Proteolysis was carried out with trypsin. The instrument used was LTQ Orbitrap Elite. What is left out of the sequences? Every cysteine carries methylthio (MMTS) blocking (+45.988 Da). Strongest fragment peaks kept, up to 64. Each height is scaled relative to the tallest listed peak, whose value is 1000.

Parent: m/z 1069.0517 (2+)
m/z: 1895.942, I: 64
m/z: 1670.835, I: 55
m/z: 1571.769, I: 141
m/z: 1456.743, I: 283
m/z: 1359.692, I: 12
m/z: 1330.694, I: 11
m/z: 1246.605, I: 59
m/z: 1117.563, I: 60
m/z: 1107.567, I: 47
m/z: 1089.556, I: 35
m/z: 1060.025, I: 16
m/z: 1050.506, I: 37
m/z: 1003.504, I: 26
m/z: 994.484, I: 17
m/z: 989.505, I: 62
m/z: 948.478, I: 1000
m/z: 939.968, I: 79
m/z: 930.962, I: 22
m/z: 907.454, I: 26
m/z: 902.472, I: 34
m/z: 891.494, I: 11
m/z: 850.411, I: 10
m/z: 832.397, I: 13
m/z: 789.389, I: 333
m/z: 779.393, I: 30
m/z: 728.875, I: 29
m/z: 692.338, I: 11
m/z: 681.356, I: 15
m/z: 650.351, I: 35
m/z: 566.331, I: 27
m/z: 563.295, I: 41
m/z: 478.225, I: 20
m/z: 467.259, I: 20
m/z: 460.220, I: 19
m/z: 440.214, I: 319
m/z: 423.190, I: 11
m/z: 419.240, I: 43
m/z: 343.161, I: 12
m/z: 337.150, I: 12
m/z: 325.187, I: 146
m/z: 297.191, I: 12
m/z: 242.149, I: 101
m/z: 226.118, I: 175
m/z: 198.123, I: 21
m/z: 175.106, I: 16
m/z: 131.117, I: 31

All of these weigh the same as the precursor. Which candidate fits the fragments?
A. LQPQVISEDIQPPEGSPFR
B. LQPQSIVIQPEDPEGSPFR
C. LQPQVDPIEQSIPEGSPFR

C
b and y ions matched in the spectrum: 11 for A, 9 for B and 20 for C.

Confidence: 99%
Interpreted peaks: y3 = 419.240, y5 = 563.295, y6 = 692.338, y7 = 789.389, y8 = 902.472, y9 = 989.505, y10 = 1117.563, y11 = 1246.605, y12 = 1359.692, y13 = 1456.743, y13(2+) = 728.875, y14 = 1571.769, y15 = 1670.835, y17 = 1895.942, y17(2+) = 948.478, b2 = 242.149, b4 = 467.259, b5 = 566.331, b6 = 681.356, b8 = 891.494, y17-NH3(2+) = 939.968, b9-NH3 = 1003.504, b12-H2O = 1330.694, int QP-CO = 198.123, int QP = 226.118, int PQV = 325.187, int QVD = 343.161, int PQVD = 440.214, int PQVDPI = 650.351